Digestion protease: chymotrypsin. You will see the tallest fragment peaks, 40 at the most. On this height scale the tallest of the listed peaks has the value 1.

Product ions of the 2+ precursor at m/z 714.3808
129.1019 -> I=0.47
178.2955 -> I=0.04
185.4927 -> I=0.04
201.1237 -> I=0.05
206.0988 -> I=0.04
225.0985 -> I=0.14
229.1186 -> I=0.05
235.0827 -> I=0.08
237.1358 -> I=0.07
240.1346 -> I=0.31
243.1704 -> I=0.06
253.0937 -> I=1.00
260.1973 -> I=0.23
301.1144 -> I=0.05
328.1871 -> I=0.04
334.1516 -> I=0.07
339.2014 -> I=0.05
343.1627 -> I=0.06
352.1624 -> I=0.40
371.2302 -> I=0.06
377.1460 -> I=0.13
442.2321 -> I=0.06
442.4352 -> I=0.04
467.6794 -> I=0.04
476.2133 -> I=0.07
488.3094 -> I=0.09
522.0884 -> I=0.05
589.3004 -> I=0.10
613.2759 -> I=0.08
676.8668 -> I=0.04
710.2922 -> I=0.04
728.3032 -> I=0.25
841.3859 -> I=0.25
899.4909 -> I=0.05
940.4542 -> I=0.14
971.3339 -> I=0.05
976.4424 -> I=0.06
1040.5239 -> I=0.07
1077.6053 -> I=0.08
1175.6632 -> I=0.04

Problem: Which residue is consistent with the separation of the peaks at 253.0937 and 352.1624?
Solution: A difference of 99.0687 is observed; it matches valine (V), residue mass 99.0684.

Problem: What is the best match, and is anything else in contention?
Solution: DHVFNDIVVEKL - secure

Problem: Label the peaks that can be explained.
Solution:
mz,ion
260.20,y2 +KL
488.31,y4 +VE
1175.66,y10
253.09,b2 +DH
352.16,b3 +V
613.28,b5 +FN
728.30,b6 +D
841.39,b7 +I
940.45,b8 +V
243.17,y2-NH3
371.23,y3-H2O
235.08,b2-H2O
334.15,b3-H2O
710.29,b6-H2O
225.10,a2
201.12,internal-DI-CO
229.12,internal-DI
237.14,internal-HV
328.19,internal-DIV
343.16,internal-NDI
377.15,internal-FND
442.23,internal-NDIV
476.21,internal-VFND

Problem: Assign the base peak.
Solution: The signal at m/z 253.0937 is annotated b2: the first 2 residues (DH), charge 1+.

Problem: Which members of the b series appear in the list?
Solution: b2, b3, b5, b6, b7 and b8.

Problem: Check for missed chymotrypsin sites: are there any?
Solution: 1, after F4.

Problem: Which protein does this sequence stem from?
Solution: Dolichyl-diphosphooligosaccharide--protein glycosyltransferase subunit 1 (ribo-1, Q9GZH4), residues 340 to 351.